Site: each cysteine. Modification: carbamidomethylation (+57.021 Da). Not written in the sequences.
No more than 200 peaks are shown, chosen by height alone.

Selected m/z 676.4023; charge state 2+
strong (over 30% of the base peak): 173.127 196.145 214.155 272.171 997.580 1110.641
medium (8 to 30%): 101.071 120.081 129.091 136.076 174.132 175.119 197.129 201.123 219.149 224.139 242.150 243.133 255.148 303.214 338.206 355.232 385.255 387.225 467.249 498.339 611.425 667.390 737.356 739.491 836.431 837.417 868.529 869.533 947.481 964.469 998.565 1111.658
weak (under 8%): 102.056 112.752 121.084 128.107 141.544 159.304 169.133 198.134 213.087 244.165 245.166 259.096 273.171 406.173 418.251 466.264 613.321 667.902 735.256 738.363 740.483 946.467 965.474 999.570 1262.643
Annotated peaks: y1 at 175.119; y2 at 272.171; y3 at 385.255; y4 at 498.339; y5 at 611.425; y6 at 739.491; y7 at 868.529; y8 at 997.580; y9 at 1110.641; b2 at 242.150; b3 at 355.232; b5 at 613.321; y2-NH3 at 255.148; b2-H2O at 224.139; b3-NH3 at 338.206; b4-H2O at 466.264; b4-NH3 at 467.249; a1 at 101.071; a2 at 214.155; prec-H2O²⁺ at 667.390; internal LE at 243.133; imm. E at 102.056; y2 isotope at 273.171; y7 isotope at 869.533
Candidate: QLLEEQLLIPR (99%)
Theoretical neutral mass: 1350.7871 Da; Precursor mass error: +2.2 ppm; Explained intensity: 48%; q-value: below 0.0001; From protein: RNA pseudouridylate synthase (SP_2011, A0A0H2URZ7); Protein positions: 18-28; Order taken from the database: Q1-L2

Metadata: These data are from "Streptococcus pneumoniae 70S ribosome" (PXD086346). Sample origin: Streptococcus pneumoniae TIGR4. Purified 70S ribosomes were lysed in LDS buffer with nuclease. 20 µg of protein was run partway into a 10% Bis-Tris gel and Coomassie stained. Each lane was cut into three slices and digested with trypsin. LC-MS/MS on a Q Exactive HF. The digesting enzyme was trypsin. Data were collected on Q Exactive HF.